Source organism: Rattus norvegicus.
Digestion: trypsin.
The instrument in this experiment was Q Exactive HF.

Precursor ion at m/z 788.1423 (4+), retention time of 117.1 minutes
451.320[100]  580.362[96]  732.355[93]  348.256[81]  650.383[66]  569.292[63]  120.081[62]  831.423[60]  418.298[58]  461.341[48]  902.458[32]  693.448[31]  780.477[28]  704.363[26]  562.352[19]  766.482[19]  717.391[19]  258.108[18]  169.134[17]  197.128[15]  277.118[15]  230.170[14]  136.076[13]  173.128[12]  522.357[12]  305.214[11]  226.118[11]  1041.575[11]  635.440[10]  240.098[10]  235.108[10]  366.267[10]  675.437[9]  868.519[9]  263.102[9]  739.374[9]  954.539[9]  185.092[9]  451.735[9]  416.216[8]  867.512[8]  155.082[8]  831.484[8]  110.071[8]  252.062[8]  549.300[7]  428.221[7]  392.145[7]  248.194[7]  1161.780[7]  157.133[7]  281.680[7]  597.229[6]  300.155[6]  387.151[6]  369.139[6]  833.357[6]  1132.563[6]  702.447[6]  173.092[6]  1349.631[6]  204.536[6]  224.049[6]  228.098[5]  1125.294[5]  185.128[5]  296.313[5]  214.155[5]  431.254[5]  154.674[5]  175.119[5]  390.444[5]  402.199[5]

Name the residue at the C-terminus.
The residue is lysine (K).

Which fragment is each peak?
y1 at 451.32; y2 at 580.36; y3 at 693.45; y4 at 780.48; y5 at 867.51; y6 at 954.54; y7 at 1041.58; b1 at 418.30; b2 at 569.29; b3 at 732.36; b4 at 831.42; b5 at 902.46; y2-H2O at 562.35; y2-H2O²⁺ at 281.68; y3-H2O at 675.44; a3 at 704.36; int. AT-H2O at 155.08; int. AL-CO at 157.13; int. AT at 173.09; int. AL at 185.13; int. DF-CO at 235.11; int. EQ-H2O at 240.10; int. EQ at 258.11; int. DF at 263.10; int. FE at 277.12; int. ALD at 300.16; int. EQE-H2O at 369.14; int. EQE at 387.15; int. DFE at 392.15; immonium F at 120.08; immonium Y at 136.08; tag ion at 305.21

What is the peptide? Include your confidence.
{"(tmtpro)-LC(triox)YVALDFEQEMATAASSSSLEK(tmtpro)": "90%"}

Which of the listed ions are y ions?
y1, y2, y3, y4, y5, y6 and y7.

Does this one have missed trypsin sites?
No missed cleavages.